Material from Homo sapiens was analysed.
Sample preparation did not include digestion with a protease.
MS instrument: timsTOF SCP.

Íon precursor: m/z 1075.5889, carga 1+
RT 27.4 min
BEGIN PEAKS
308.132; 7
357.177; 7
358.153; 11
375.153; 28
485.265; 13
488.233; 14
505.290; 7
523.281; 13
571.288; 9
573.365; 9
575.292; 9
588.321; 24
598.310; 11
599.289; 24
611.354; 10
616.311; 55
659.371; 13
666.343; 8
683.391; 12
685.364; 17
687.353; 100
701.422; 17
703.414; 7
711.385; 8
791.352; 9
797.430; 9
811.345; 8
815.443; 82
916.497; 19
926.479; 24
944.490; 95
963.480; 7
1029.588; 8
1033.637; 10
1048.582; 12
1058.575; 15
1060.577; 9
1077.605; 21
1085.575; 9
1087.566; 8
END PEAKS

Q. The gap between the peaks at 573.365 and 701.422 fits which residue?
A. A residue mass of 128.059, that of glutamine (Q), matches the observed gap of 128.057.

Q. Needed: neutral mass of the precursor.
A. 1074.582 Da, the result of (m/z minus 1.00728) times 1.

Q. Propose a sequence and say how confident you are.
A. KMDQLAKEL, probability 0.99

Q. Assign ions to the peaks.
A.
  357.177 int. DQL
  573.365 y5
  588.321 a5
  598.310 b5-H2O
  599.289 b5-NH3
  616.311 b5
  687.353 b6
  701.422 y6
  797.430 b7-H2O
  815.443 b7
  916.497 a8
  926.479 b8-H2O
  944.490 b8
  1058.575 precursor-NH3

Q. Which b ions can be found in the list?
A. b5, b6, b7 and b8.

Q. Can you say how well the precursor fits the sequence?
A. m/z calculated: 1075.5816. Resulting error: +6.8 ppm.